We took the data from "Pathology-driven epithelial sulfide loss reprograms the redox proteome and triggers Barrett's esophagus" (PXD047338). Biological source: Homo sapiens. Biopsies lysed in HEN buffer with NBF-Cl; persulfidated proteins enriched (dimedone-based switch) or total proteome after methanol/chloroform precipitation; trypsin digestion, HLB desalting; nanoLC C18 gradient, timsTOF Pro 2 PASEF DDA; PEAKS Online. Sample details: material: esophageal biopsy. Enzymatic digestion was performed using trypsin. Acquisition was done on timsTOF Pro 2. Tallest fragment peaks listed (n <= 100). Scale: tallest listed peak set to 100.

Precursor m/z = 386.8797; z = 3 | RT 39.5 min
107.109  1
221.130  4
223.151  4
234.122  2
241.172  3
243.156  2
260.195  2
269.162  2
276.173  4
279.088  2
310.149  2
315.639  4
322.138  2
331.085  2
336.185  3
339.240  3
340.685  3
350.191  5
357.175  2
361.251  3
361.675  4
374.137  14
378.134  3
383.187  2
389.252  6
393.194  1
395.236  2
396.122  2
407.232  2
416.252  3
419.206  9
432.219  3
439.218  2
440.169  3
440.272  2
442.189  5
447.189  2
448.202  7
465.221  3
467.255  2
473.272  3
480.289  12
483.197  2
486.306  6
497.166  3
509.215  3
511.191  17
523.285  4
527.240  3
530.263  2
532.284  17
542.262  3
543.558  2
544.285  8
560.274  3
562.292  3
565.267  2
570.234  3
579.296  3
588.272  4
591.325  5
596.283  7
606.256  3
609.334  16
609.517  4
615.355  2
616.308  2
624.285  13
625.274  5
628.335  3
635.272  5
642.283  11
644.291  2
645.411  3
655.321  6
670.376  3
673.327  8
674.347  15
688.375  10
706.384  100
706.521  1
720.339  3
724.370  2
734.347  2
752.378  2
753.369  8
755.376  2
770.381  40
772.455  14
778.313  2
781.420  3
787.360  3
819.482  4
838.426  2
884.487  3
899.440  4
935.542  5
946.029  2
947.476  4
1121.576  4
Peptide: FKIPEM(ox)HLK
Confidence: 0.98
Competing matches: n/a
Modifications: oxidation on M6
Molecular formula: C54H87N13O13S
Theoretical neutral mass: 1157.6267 Da
Precursor mass error: -8.1 ppm
Intensity explained: 40%
Protein match: Neuroblast differentiation-associated protein AHNAK (AHNAK, Q09666)
Residues: 3733-3741
Protein's organism: Homo sapiens
Precursor neutral mass: 1157.617 Da
Residues the ladder does not order: F1-K2, M6-H7, L8-K9
Ion assignments: 260.195 [y(2)+], 276.173 [b(2)+], 361.251 [a(3)+], 389.252 [b(3)+], 480.289 [y(4)-CH4SO+], 486.306 [b(4)+], 544.285 [y(4)+], 609.334 [y(5)-CH4SO+], 615.355 [b(5)+], 655.321 [y(5)-H2O+], 673.327 [y(5)+], 706.384 [y(6)-CH4SO+], 752.378 [y(6)-H2O+], 753.369 [y(6)-NH3+], 770.381 [y(6)+], 899.440 [b(7)+]